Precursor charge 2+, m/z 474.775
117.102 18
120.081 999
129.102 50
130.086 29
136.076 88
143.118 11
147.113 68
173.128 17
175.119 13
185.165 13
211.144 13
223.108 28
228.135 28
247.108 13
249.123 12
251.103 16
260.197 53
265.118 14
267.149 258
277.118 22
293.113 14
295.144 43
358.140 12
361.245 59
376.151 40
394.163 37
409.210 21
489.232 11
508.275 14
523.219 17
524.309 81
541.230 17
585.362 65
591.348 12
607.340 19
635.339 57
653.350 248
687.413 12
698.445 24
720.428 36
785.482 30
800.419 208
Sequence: YSLPLVEK (0.90)
Modified residues: none
Chemical formula: C45H73N9O13
Theoretical neutral mass: 947.5328 Da
Bonds covered: 4 of 7
Precursor neutral mass: 947.535 Da
Order taken from the database: P4-E7
Assignments:
147.11 y1
585.36 y5
698.45 y6
785.48 y7
251.10 b2
129.10 y1-18
130.09 y1-17
223.11 a2
136.08 immonium Y
Probably co-isolated: FFEYTLK [z=2] - y2 260.20, b2 295.14, y3 361.25, y4 524.31, y5 653.35, y6 800.42

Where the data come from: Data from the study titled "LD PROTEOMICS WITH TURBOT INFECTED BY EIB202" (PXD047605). The biological material was derived from Scophthalmus maximus. Sample details: material: liver lipid droplets; time: 48 hours post-injection; treatment: PBS injection (control). Digestion: trypsin. Recorded with HCD fragmentation (instrument: Q Exactive HF).